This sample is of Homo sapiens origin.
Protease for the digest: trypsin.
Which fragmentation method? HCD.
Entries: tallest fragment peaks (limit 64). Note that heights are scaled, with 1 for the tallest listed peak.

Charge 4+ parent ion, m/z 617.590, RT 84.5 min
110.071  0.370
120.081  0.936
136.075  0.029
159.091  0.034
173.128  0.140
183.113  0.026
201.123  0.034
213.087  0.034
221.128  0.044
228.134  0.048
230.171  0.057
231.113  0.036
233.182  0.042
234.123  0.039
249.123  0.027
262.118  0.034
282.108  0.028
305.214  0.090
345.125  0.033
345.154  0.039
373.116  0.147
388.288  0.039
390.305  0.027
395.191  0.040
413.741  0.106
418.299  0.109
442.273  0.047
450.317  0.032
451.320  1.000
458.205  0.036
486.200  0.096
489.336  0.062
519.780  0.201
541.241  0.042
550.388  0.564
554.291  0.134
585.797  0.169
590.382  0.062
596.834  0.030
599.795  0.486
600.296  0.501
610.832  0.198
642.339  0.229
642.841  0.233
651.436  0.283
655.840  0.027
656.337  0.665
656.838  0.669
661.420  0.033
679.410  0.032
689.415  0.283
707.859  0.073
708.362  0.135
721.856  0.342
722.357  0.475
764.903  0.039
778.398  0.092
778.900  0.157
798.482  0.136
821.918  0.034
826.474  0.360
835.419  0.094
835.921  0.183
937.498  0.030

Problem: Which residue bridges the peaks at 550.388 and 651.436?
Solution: The interval measures 101.048 and matches threonine (T), residue mass 101.048.

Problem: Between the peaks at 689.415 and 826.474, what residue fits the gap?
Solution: It works out to 137.059, which fits histidine (H) (residue mass 137.059).

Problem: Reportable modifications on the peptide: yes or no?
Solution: Yes. To be listed: a TMTpro tag on the N-terminus, carbamidomethylation on C8 and a TMTpro tag on K16.

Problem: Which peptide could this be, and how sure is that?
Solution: [+304.2071]-LAEAHPDC[+57.0215]LMLNFTVK[+304.2071]
Certainty: high, 99%

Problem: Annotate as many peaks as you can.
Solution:
  110.071 imm(H)
  120.081 imm(F)
  173.128 TV-CO internal
  183.113 TV-H2O internal
  201.123 TV internal
  213.087 PD internal
  221.128 FT-CO internal
  228.134 LN internal
  231.113 FT-H2O internal
  234.123 NF-CO internal
  249.123 FT internal
  262.118 NF internal
  305.214 cleaved tag
  373.116 PDC[+57.0215] internal
  390.305 a1
  413.741 b5^2
  418.299 b1
  451.320 y1
  486.200 PDC[+57.0215]L internal
  489.336 b2
  519.780 b7^2
  550.388 y2
  590.382 a3
  599.795 b8^2
  600.296 b8^2+i
  651.436 y3
  656.337 b9^2
  656.838 b9^2+i
  661.420 a4
  689.415 b4
  721.856 b10^2
  722.357 b10^2+i
  778.398 b11^2
  778.900 b11^2+i
  798.482 a5
  826.474 b5
  835.419 b12^2
  835.921 b12^2+i